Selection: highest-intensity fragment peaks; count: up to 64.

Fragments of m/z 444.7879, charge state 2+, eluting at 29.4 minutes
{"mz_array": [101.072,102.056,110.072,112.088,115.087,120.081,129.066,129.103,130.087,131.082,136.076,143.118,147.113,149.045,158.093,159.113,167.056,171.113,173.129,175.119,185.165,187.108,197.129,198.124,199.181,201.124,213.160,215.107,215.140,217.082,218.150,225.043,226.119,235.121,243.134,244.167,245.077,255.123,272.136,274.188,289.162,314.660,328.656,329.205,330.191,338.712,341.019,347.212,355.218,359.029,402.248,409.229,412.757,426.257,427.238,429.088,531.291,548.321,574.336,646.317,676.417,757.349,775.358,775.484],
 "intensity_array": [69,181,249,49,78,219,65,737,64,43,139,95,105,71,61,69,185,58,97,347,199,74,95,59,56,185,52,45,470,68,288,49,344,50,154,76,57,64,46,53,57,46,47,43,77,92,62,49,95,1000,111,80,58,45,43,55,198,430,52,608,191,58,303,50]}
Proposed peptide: LVKPYLR [fairly confident]
Modified residues: none | Formula: C43H73N11O9 | Monoisotopic mass: 887.5593 Da | Bond coverage: 4 of 6 | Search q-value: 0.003 | Order taken from the database: P4-L6
Assigned peaks:
112.09	imm. R-17
136.08	imm. Y
158.09	y1-17
175.12	y1
185.17	a2
213.16	b2
338.71	y5^2
531.29	y4-17
548.32	y4
676.42	y5
775.48	y6

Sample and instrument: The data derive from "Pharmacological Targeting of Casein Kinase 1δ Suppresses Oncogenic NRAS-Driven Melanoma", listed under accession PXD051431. This sample is of Homo sapiens origin. Recorded for this sample: strain: SK-MEL-103; material: cells; treatment: bait: empty vector (FLAG-S); extract: tandem affinity purification (anti-FLAG then S-protein). For digestion, trypsin was used. The peptide ions were fragmented by HCD; the mass spectrometer was Q Exactive.